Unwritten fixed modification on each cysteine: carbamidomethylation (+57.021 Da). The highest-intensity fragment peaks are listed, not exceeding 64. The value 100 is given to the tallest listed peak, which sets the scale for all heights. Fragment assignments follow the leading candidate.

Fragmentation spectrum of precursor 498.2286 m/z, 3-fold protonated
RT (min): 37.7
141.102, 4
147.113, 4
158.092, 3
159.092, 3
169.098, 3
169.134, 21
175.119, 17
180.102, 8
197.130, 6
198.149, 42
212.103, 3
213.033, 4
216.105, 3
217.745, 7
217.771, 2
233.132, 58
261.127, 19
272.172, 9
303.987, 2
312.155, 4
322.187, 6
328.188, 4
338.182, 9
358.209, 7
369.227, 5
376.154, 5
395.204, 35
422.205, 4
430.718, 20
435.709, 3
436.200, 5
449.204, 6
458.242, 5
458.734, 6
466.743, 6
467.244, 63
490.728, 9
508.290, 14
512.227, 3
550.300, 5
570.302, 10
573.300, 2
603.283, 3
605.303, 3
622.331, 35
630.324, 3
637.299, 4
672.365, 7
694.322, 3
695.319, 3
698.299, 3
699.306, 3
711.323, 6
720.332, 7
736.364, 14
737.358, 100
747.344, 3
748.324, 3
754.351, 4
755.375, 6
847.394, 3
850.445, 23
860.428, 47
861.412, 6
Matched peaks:
147.113 → y1
358.209 → y3
711.323 → y12 2+
737.358 → y6-H2O
755.375 → y6
First choice: AGEEDHVYSFPNK
Estimated probability: 90%
Competing matches: -
Theoretical neutral mass: 1491.6630 Da; Error: +0.6 ppm; Neutral mass: 1491.664 Da; Residues whose order the peaks leave open: G2-V7, Y8-F10, P11-N12

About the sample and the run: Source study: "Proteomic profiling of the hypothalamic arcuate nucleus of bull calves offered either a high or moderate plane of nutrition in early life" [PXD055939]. Origin (species): Bos taurus. The sample was digested using trypsin. Fragmentation: HCD; instrument: Q Exactive HF.